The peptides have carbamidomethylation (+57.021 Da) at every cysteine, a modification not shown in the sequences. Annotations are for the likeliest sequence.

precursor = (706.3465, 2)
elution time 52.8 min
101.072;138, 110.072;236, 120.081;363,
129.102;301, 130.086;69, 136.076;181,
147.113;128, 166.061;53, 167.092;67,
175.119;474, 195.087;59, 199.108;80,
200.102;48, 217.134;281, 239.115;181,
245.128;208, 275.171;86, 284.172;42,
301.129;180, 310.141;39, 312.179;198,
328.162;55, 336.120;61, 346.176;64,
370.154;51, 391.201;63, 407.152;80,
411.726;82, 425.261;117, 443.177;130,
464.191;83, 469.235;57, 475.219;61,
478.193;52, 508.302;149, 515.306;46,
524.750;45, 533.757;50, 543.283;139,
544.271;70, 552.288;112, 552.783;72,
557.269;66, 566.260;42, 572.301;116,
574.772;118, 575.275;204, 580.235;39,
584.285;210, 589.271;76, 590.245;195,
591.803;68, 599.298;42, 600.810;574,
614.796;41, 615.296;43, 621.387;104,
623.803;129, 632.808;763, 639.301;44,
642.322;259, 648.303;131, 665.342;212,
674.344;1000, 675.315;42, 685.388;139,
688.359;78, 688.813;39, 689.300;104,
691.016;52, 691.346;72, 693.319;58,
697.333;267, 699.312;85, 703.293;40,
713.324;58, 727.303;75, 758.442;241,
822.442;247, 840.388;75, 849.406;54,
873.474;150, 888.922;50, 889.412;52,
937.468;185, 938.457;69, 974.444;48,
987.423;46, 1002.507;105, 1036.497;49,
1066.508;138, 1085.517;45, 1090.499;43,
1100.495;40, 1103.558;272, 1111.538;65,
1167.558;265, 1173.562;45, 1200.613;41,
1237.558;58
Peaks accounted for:
110.072 imm H
120.081 imm F
175.119 y1
199.108 int. PT
217.134 a2
245.128 b2
312.179 y2
328.162 b3-H2O
346.176 b3
411.726 y6 2+
425.261 y3
443.177 int. PTED
469.235 y7 2+
475.219 b4
508.302 y4-CH4SO
524.750 y8-H2O 2+
533.757 y8 2+
572.301 y4
575.275 y9-H2O 2+
580.235 int. PTEDH
584.285 y9 2+
590.245 b5
600.810 y10-CH4SO 2+
621.387 y5-CH4SO
623.803 y10-H2O 2+
632.808 y10 2+
674.344 precursor-CH4SO 2+
685.388 y5
693.319 int. PTEDHL
697.333 precursor-H2O 2+
699.312 a6
727.303 b6
758.442 y6-CH4SO
822.442 y6
840.388 b7
873.474 y7-CH4SO
937.468 y7
987.423 b8
1002.507 y8-CH4SO
1066.508 y8
1103.558 y9-CH4SO
1167.558 y9
1173.562 b10-CH4SO
1200.613 y10-CH4SO
1237.558 b10
ID: FPTEDHLM[Oxidation]IHR (confidence 0.99)
Elemental formula: C62H94N18O18S
Monoisotopic mass: 1410.6714 Da
Error: +5.0 ppm
Intensity explained: 65%
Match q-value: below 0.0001
Protein match: Cyclic AMP-responsive element-binding protein 5 (CREB5, Q02930)
Protein positions: 27-37
Taxon: Homo sapiens

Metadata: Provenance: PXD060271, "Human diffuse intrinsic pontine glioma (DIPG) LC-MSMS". Material from Homo sapiens was analysed. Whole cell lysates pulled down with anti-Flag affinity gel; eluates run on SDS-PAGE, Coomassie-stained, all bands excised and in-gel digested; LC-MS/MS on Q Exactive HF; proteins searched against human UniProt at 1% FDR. Sample conditions: material: cells; extract: anti-Flag immunoprecipitation. Digestion: trypsin. Precursors were fragmented using HCD; instrument: Q Exactive HF.